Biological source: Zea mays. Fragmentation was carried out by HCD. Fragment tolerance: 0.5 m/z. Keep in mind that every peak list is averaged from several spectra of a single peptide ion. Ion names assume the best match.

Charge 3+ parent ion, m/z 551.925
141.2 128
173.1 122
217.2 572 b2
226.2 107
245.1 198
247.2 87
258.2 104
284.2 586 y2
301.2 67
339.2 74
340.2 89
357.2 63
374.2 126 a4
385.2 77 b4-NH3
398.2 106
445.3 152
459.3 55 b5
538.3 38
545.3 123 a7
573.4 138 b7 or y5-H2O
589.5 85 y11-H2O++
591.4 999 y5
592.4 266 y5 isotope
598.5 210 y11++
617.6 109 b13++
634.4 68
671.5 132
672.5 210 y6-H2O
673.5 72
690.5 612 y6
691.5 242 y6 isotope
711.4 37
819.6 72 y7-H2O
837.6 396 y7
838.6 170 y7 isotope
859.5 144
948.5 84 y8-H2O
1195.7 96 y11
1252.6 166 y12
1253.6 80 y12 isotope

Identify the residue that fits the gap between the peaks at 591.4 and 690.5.
The interval measures 99.1 and matches valine (V), residue mass 99.1.

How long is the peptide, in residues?
Length: 16 residues.

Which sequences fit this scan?
1. TDNAGGGDEFVAVHHK [confident]

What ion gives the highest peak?
The m/z 591.4 peak is y5, meaning the last 5 residues (AVHHK), charge 1+.

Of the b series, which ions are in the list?
b2, b5 and b13.

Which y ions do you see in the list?
y2, y5, y6, y7, y11 and y12.

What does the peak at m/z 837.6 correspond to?
The annotation at m/z 837.6 is y7, which stands for the last 7 residues (FVAVHHK), charge 1+.